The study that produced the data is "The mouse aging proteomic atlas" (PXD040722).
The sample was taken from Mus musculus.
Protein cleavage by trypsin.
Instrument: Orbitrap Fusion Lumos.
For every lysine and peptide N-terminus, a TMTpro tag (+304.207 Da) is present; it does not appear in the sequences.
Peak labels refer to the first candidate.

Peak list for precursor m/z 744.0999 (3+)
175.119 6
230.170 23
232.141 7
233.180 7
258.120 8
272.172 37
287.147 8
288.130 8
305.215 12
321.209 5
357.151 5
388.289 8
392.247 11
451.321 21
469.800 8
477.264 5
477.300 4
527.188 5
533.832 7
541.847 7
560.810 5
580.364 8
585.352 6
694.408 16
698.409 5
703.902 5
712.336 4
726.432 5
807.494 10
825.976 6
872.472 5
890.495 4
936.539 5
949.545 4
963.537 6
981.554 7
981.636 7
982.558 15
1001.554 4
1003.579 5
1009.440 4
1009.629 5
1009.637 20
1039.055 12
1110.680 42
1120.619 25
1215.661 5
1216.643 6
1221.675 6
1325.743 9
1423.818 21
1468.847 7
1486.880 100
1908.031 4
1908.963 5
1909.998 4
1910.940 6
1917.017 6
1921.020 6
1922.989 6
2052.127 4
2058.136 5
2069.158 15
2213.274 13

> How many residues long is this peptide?
Number of residues: 12.

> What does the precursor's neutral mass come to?
It is 2229.278 Da, since (m/z − 1.00728) × 3 gives that value.

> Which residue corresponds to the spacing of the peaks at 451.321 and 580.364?
Observed 129.043, residue mass 129.043, matched to glutamate (E).

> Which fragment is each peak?
1110.680 -> b5, 1120.619 -> y7, 451.321 -> y1, 1423.818 -> b8, 694.408 -> y3, 305.215 -> whole tag, 807.494 -> y4, 580.364 -> y2, 469.800 -> b3^2+, 981.636 -> a4, 1221.675 -> y8, 825.976 -> b10^2+, 1009.629 -> b4, 560.810 -> y7^2+, 703.902 -> b8-17^2+, 936.539 -> y5, 890.495 -> b11^2+

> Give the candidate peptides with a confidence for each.
- KNSATPSELNEK: 99%

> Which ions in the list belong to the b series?
b3, b4, b5, b8, b10 and b11.

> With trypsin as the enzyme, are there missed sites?
The chain stayed uncut after K1, which makes 1.